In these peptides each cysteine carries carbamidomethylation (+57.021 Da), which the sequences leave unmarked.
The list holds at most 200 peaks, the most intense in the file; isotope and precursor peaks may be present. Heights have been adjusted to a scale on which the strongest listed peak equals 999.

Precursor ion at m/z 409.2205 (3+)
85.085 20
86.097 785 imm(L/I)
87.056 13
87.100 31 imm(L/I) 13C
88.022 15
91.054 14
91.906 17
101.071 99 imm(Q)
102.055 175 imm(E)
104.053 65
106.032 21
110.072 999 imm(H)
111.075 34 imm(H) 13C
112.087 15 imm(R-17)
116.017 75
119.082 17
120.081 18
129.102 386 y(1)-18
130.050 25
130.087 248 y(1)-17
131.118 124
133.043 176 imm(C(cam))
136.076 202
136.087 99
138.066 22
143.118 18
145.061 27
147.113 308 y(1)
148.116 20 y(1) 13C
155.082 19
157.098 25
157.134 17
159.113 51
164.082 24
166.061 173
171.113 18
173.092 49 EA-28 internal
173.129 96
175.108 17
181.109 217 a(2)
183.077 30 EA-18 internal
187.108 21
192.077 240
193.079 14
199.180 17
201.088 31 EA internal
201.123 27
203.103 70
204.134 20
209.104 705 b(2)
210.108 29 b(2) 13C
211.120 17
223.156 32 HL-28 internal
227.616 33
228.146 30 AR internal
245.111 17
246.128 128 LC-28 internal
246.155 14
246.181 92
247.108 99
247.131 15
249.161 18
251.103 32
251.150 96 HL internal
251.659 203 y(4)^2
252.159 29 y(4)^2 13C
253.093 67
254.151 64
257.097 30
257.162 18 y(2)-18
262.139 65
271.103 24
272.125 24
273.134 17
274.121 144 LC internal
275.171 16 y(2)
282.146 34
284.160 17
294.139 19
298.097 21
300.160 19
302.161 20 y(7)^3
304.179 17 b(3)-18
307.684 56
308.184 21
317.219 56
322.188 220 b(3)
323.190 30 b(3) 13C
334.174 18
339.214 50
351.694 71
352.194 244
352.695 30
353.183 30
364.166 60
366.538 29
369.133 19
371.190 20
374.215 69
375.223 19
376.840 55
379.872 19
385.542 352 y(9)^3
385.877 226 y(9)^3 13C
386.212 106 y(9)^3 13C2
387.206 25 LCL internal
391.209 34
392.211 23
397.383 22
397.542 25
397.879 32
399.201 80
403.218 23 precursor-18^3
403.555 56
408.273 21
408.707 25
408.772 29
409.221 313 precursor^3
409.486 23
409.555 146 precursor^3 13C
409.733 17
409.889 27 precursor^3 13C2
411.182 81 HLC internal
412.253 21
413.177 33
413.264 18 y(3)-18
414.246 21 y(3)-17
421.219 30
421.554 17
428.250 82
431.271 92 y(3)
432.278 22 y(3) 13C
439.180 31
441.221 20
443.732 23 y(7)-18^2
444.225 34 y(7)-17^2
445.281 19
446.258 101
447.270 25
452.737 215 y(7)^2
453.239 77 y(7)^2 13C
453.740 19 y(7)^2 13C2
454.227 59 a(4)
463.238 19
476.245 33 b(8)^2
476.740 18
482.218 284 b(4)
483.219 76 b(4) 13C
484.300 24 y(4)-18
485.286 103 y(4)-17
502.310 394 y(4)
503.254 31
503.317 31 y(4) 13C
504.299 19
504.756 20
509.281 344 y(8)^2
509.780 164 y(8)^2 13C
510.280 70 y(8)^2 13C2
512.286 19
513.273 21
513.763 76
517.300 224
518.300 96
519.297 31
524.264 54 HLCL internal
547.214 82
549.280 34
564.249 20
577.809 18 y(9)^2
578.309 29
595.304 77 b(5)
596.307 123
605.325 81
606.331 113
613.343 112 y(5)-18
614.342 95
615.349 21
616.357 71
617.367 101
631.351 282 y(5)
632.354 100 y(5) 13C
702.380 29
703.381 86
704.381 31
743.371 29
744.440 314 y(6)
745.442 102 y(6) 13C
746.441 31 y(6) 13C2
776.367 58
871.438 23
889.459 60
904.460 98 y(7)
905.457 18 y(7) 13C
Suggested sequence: AHLCLEARQK, probability 0.99
PTMs: only the fixed ones
Explained intensity: 64%
Bond coverage: 9 of 9
Source protein: Lysine-specific demethylase 5C (KDM5C, P41229)
Location: 987-996
Neutral mass: 1224.640 Da

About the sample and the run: Taxonomy: Homo sapiens. Digested with trypsin. Peptides were fragmented with HCD.